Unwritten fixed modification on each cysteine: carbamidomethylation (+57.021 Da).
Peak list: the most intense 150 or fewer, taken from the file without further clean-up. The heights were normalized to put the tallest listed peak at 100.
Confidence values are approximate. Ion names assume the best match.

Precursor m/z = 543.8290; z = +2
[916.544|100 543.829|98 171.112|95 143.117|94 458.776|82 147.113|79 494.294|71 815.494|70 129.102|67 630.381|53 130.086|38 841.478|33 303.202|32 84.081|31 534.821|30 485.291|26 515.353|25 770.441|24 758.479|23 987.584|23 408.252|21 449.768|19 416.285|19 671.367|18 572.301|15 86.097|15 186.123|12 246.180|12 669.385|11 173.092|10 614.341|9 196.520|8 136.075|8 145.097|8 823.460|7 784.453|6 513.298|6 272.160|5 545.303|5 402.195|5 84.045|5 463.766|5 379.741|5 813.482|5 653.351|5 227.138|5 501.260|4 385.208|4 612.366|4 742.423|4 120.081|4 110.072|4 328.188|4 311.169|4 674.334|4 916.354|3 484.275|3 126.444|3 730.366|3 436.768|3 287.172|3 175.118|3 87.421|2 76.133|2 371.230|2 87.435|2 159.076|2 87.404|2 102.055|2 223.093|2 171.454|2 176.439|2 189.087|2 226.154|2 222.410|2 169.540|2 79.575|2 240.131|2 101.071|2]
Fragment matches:
147.113: y1
246.180: y2
303.202: y3
416.285: y4
515.353: y5
630.381: y6
758.479: y7
379.741: y7^2+
815.494: y8
408.252: y8^2+
916.544: y9
458.776: y9^2+
987.584: y10
494.294: y10^2+
171.112: b2
272.160: b3
572.301: b6
671.367: b7
784.453: b8
841.478: b9
129.102: y1-H2O
130.086: y1-NH3
612.366: y6-H2O
371.230: y7-NH3^2+
449.768: y9-H2O^2+
485.291: y10-H2O^2+
311.169: b4-H2O
823.460: b9-H2O
143.117: a2
813.482: a9
534.821: p-H2O^2+
543.829: p^2+
145.097: internal AT-CO
159.076: internal TG
173.092: internal AT
186.123: internal GK
287.172: internal TGK
328.188: internal DVL
385.208: internal DVLG
402.195: internal TGKD
84.081: K-NH3 immonium
86.097: L/I immonium
Best match: VATGKDVLGVK
P(correct): 0.99
Other possibilities: none
Theoretical neutral mass: 1085.6445 Da
Error: -0.9 ppm
Intensity explained: 89%
Bond coverage: 10 of 10
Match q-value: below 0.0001
Source protein: Clustered mitochondria protein homolog (CLU1, A0A8S8ZTN5)
Protein positions: 357-367
Residues the ladder does not order: none

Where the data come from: Taxonomy: Sordaria macrospora. Recorded for this sample: strain: R19027 (wild type); genotype: wild type; genome: PRJNA391581; material: mycelium; time: 7 days; medium: BMM liquid medium; method: trypsin digestion, pH 8. Protease used: trypsin.